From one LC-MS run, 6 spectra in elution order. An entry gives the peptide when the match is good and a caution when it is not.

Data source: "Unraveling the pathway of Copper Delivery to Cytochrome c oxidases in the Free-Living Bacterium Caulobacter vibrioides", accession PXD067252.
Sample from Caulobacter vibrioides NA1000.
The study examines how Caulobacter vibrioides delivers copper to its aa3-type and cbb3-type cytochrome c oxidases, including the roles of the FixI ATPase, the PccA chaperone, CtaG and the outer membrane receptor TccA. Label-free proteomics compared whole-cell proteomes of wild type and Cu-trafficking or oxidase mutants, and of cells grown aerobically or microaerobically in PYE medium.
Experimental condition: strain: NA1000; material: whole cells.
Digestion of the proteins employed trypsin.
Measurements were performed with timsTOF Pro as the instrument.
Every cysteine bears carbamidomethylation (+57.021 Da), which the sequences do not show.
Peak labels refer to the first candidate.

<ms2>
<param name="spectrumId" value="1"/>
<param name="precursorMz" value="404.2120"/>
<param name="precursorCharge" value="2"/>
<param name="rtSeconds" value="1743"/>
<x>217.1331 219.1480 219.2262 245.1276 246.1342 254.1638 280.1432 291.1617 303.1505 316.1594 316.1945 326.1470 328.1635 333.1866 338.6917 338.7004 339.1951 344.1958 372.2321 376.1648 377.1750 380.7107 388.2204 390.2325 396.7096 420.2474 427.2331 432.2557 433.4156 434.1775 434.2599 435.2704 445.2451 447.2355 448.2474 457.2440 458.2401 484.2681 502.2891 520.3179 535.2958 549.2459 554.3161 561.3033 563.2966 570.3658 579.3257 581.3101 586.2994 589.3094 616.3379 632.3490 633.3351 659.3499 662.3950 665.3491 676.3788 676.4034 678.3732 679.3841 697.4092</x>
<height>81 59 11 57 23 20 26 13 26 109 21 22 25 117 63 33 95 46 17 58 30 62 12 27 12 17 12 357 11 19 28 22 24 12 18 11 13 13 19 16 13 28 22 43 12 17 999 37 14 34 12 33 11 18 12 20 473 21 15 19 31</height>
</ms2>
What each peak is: 217.1331 [int(PF-28)], 245.1276 [int(PF)], 316.1594 [y3-17], 333.1866 [y3], 338.6917 [y6(2+)], 344.1958 [int(PFV)], 376.1648 [b3], 432.2557 [y4], 445.2451 [int(PFVT)], 561.3033 [y5-18], 579.3257 [y5], 659.3499 [y6-17], 676.3788 [y6]
Peptide: MPFVTGR
Confidence in the match: high, 99%
Molecular formula: C36H58N10O9S; Precursor error: -1.8 ppm; Species: Caulobacter vibrioides

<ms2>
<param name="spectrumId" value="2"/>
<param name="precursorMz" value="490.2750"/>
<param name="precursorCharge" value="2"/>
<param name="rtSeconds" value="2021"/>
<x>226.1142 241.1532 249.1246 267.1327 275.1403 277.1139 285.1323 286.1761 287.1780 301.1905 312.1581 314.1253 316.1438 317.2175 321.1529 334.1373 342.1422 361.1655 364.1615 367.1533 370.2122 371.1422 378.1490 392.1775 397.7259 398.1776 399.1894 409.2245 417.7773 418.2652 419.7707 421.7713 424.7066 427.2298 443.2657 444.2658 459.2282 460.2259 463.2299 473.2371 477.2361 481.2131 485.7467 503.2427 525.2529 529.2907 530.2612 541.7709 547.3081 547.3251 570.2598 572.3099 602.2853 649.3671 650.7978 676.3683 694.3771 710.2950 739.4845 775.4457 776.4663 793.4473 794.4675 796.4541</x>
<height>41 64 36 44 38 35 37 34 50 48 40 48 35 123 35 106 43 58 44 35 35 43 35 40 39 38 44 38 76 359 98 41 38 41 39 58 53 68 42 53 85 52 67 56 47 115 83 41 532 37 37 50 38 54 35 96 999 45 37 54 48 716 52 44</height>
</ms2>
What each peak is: 286.1761 [b3], 317.2175 [y3], 418.2652 [y4], 477.2361 [int(VFET)], 547.3081 [y5], 676.3683 [y6-18], 694.3771 [y6], 793.4473 [y7]
Peptide: SVVFETLGK
Confidence in the match: high, 99%
Molecular formula: C45H74N10O14; Precursor error: -3.2 ppm; Species: Caulobacter vibrioides

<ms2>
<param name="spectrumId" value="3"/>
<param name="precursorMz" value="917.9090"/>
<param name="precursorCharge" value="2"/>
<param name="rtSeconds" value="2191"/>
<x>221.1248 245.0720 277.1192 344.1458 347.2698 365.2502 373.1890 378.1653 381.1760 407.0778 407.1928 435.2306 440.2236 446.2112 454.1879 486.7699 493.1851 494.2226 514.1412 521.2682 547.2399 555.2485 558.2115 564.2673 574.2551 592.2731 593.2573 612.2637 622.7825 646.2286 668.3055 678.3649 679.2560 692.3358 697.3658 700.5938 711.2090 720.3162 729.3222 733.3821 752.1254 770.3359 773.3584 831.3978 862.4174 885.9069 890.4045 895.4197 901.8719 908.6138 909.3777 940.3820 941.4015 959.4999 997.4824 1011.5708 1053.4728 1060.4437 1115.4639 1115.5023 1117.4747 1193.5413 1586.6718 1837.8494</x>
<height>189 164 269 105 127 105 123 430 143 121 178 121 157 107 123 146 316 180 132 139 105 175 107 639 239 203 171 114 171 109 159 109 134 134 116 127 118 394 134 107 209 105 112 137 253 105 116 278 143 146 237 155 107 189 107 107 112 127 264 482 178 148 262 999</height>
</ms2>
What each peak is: 221.1248 [a2], 344.1458 [int(EDV)], 378.1653 [b3], 435.2306 [y3], 493.1851 [b4], 564.2673 [a5], 574.2551 [b5-18], 592.2731 [b5], 720.3162 [b6], 729.3222 [y12(2+)], 831.3978 [y7-64], 885.9069 [precursor-64(2+)], 909.3777 [precursor-17(2+)], 1115.5023 [y9], 1586.6718 [y13]
Peptide: TFEDVQGYDDMVM(ox)LR
Confidence in the match: medium, 70%
Other contenders: TFEDVQGYDDM(ox)VMLR (very low, 20%)
Species: Caulobacter vibrioides

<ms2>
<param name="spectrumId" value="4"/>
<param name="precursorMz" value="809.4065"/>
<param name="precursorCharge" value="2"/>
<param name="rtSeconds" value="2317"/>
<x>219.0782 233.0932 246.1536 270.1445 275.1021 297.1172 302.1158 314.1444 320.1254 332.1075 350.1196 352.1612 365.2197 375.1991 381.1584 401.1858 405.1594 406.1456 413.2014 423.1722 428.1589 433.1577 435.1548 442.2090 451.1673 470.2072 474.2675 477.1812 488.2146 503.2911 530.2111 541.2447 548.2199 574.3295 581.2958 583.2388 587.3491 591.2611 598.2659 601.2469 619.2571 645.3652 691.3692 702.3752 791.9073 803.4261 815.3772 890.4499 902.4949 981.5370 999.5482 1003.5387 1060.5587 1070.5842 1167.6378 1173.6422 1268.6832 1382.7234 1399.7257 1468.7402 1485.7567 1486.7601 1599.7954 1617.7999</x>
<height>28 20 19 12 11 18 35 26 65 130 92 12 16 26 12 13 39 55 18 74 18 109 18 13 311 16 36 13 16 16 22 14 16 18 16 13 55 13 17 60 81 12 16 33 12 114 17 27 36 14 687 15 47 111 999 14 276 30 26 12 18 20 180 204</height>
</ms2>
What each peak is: 246.1536 [y2], 297.1172 [b3-17], 314.1444 [b3], 428.1589 [b4-17], 503.2911 [y5], 541.2447 [b5-17], 574.3295 [y6], 598.2659 [b6-17], 645.3652 [y7], 890.4499 [y9], 1003.5387 [y10], 1060.5587 [y11], 1173.6422 [y12]
Peptide: QGQMLGLNMAAGSLAR
Confidence in the match: fairly high, 90%
Molecular formula: C66H116N22O21S2; Precursor error: -8.8 ppm; Species: Caulobacter vibrioides

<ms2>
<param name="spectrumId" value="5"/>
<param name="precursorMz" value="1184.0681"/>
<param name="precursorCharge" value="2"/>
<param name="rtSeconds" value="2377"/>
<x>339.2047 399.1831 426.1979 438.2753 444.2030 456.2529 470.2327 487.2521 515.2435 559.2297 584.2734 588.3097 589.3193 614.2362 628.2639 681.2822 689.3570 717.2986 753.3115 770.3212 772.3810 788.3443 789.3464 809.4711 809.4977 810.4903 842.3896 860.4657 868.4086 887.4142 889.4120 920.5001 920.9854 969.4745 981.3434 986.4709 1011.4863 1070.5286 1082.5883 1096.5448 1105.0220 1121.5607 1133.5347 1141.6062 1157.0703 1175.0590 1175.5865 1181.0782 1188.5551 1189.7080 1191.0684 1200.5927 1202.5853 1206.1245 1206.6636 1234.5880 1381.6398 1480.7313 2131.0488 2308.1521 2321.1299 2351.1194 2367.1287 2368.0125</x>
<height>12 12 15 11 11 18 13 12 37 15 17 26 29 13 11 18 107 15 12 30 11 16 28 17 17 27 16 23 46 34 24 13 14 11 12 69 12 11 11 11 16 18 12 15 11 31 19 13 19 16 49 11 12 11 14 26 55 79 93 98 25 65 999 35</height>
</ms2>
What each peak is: 456.2529 [y4-18], 487.2521 [a6], 515.2435 [b6], 584.2734 [b7-18], 588.3097 [y5], 689.3570 [y6], 717.2986 [b8], 770.3212 [b9-18], 788.3443 [b9], 887.4142 [b10], 986.4709 [b11], 1105.0220 [y21(2+)], 1133.5347 [b12], 1175.0590 [precursor-18(2+)], 1234.5880 [y11], 1381.6398 [y12], 1480.7313 [y13], 2367.1287 [precursor]
Peptide: ASADGLSDAVVFNTCAVTNEAVR
Confidence in the match: fairly high, 90%
Molecular formula: C98H159N29O37S; Precursor error: +1.9 ppm; Species: Caulobacter vibrioides

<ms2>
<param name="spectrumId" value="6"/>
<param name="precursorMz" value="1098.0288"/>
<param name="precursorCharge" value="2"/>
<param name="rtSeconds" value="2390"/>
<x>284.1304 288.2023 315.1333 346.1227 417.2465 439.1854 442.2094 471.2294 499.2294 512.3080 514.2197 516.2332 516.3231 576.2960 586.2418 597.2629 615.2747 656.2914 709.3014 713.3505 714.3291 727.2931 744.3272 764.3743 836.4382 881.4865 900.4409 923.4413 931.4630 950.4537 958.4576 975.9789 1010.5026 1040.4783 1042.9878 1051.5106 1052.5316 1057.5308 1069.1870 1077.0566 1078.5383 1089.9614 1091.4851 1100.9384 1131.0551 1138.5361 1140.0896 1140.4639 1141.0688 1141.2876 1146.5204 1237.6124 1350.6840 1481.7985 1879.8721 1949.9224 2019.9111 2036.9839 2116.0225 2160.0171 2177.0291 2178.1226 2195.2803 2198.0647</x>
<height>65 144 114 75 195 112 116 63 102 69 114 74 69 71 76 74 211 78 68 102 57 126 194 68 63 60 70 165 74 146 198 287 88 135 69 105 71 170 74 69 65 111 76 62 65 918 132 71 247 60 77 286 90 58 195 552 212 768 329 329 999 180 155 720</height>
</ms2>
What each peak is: 288.2023 [y2], 417.2465 [y3], 439.1854 [b5-18], 514.2197 [b6], 516.3231 [y4], 597.2629 [b7-18], 615.2747 [b7], 727.2931 [b8-17], 744.3272 [b8], 950.4537 [y8], 958.4576 [b10], 1040.4783 [b11-17], 1051.5106 [y9], 1057.5308 [b11], 1138.5361 [y10], 1237.6124 [y11], 1350.6840 [y12], 1949.9224 [y18], 2019.9111 [y19-17], 2036.9839 [y19]
Peptide: SASPNGTETLVSTDGFDVELR
Confidence in the match: high, 99%
Molecular formula: C92H147N25O37; Precursor error: +1.9 ppm; Species: Caulobacter vibrioides